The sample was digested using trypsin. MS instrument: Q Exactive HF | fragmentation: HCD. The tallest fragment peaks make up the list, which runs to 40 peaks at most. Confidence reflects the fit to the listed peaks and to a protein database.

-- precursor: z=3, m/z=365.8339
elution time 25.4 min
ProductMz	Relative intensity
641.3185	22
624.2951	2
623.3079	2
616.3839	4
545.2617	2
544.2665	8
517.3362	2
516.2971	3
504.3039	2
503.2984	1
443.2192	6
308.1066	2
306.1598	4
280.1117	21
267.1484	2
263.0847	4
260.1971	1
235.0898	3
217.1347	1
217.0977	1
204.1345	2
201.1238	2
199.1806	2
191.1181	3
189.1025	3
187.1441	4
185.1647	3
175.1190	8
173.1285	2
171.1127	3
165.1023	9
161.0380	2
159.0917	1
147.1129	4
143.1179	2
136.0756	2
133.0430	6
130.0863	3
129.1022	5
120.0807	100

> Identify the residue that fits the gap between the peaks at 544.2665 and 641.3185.
The gap is 97.0520, which matches proline (P), residue mass 97.0528.

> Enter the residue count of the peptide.
It has 8 residues.

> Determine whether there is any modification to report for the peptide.
Yes, it is modified: carbamidomethylation on C2.

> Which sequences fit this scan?
FC[Carbamidomethyl]FPTHMR
Confidence: 99%

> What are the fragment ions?
120.0807 Imm-F | 133.0430 Imm-C(cam) | 175.1190 y1 | 280.1117 a2 | 306.1598 y2 | 308.1066 b2 | 443.2192 y3 | 544.2665 y4 | 623.3079 y5-H2O | 624.2951 y5-NH3 | 641.3185 y5

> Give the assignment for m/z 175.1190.
The identity of the m/z 175.1190 peak is y1: the last residue (R), charge 1+.

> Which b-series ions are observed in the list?
b2.

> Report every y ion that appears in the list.
y1, y2, y3, y4 and y5.